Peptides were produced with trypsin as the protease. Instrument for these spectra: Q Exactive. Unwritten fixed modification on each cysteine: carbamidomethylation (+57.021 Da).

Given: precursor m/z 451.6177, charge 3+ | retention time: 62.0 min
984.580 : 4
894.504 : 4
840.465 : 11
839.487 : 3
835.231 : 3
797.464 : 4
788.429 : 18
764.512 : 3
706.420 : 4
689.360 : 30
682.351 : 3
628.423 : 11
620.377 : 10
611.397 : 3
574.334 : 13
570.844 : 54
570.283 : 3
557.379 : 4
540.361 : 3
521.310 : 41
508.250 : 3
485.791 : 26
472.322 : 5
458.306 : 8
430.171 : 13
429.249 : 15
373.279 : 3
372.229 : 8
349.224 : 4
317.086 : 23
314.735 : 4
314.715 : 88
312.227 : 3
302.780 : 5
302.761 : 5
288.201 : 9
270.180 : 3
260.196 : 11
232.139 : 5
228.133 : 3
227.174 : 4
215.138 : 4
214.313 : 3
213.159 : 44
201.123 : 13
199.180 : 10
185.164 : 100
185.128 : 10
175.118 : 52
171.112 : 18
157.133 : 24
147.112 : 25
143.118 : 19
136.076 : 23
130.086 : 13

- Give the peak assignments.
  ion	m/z
y1+ +R	175.118
y5+	628.423
y5++	314.715
y6++ +N[Deamidated]	372.229
y8++ +GG	429.249
y9++ +L	485.791
y10++ +A	521.310
y11++ +V	570.844
y12++ +V	620.377
b2+ +IV	213.159
b3+ +V	312.227
y4-NH3+	540.361
y5-NH3+	611.397
y8-NH3+	840.465
a2+	185.164
VA-CO internal	143.118
AL-CO internal	157.133
VA internal	171.112
AL internal	185.128
LL-CO internal	199.180
LL internal	227.174
LGG internal	228.133
VVA internal	270.180

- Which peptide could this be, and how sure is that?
  IVVALGGN[Deamidated]ALLRR
How sure: firm
Competing matches: none